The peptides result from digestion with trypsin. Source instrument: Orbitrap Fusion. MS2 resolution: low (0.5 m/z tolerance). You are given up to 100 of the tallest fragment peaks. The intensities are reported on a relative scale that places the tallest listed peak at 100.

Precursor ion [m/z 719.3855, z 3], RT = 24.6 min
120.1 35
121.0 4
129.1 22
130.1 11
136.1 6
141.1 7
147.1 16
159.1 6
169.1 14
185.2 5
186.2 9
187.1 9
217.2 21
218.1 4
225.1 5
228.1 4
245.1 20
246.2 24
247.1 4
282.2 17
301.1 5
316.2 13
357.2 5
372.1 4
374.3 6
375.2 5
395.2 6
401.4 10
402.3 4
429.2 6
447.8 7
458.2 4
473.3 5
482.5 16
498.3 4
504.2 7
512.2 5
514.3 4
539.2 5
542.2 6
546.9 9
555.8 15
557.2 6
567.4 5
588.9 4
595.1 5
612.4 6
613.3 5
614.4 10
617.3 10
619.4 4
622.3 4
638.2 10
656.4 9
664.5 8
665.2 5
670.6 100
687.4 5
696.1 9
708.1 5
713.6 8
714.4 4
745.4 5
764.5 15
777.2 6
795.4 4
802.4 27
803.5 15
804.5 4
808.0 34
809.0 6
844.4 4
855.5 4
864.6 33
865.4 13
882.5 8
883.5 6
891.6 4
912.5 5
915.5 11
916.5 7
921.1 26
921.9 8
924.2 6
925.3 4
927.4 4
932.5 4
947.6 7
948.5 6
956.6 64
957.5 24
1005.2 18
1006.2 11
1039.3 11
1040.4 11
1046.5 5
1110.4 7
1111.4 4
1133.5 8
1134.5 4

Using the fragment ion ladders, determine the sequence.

The neutral mass is 2155.135 Da for the 3+ precursor at m/z 719.3855.

y series, reading in from the C-terminus, initial value water plus a proton (19.018):
y1 147.1: +128.1 = K/Q
y2 246.2: +99.1 = V
y4 504.2: +258.0 = possibly E + E
y5 617.3: +113.1 = L/I
y6 745.4: +128.1 = K/Q
y7 802.4: +57.0 = G
y8 915.5: +113.1 = L/I
y9 1046.5: +131.0 = M
Going from the last y ion to the whole peptide (MH+): 1109.6 = an unread stretch

The b series goes from the N-terminus, and its starting value is a proton (1.007):
b2 245.1: +244.1 = a gap, perhaps D + E, or F + P, or L/I + M, or M(+15.99) + P
b3 316.2: +71.1 = A
b4 429.2: +113.0 = L/I
b5 542.2: +113.0 = L/I

From b 542.2, y 1046.5 and the neutral mass: 568.4 = an unread stretch

What the steps support is [244.1 Da]ALL[568.4 Da]MLG(K/Q)L[258.0 Da]V(K/Q); they leave the rest open. Read L as L or I.

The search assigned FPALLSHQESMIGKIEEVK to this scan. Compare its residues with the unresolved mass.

The gap of 244.1 is FP, calculated 244.121.
The gap of 568.4 is SHQES, calculated 568.224.
The gap of 258.0 is EE, calculated 258.085.
Total: 2155.135 Da calculated, 2155.135 Da from the precursor.

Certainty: secure
Ions assigned: 120.1 -> F immonium, 129.1 -> y(1)-H2O, 147.1 -> y(1), 217.2 -> a(2), 245.1 -> b(2), 246.2 -> y(2), 316.2 -> b(3), 357.2 -> y(3)-H2O, 429.2 -> b(4), 504.2 -> y(4), 512.2 -> b(9)^2, 542.2 -> b(5), 546.9 -> b(10)-H2O^2, 555.8 -> b(10)^2, 567.4 -> y(10)^2, 614.4 -> y(16)^3, 617.3 -> y(5), 670.6 -> y(18)^3 or b(18)^3, 696.1 -> y(12)^2, 745.4 -> y(6), 764.5 -> y(13)^2, 802.4 -> y(7), 803.5 -> y(7) M+1, 808.0 -> y(14)^2, 864.6 -> y(15)^2, 891.6 -> b(16)^2, 915.5 -> y(8), 916.5 -> y(8) M+1, 921.1 -> y(16)^2, 956.6 -> y(17)^2, 1005.2 -> y(18)^2, 1046.5 -> y(9)